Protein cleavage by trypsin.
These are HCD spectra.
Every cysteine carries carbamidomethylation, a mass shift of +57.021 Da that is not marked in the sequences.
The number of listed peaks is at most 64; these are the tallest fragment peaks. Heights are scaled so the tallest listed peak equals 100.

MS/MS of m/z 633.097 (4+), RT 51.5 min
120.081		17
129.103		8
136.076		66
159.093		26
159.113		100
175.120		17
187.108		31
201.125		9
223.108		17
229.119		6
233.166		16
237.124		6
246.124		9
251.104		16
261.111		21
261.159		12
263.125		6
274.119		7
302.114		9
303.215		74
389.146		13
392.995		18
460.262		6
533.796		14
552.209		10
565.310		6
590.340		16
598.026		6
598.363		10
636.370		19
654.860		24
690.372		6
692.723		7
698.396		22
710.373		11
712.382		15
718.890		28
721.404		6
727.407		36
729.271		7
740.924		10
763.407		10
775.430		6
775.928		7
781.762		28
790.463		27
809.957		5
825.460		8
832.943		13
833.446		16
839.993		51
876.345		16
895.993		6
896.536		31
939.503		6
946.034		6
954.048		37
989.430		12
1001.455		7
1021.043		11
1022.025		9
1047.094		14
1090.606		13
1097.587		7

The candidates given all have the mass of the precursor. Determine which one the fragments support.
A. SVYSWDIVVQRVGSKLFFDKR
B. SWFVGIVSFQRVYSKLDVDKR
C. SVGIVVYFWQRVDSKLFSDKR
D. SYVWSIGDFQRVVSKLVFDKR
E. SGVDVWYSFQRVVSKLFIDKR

Option A.

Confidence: near certain
Explained peaks: 120.081 immonium F, 136.076 immonium Y, 159.093 immonium W, 159.113 a2, 175.120 y1, 187.108 b2, 201.125 DI-CO internal, 223.108 YS-CO internal, 229.119 DI internal, 233.166 LF-CO internal, 246.124 SW-CO internal, 251.104 YS internal, 261.159 LF internal, 274.119 SW internal, 302.114 WD internal, 303.215 y2, 389.146 SWD internal, 552.209 YSWD internal, 565.310 y4, 598.026 y15 3+, 598.363 y15 3+ M+1, 636.370 y16 3+, 698.396 y17 3+, 712.382 y5, 727.407 y18 3+, 740.924 y12 2+, 781.762 y19 3+, 790.463 y13 2+, 825.460 y6, 839.993 y14 2+, 896.536 y15 2+, 954.048 y16 2+, 1047.094 y17 2+, 1090.606 y18 2+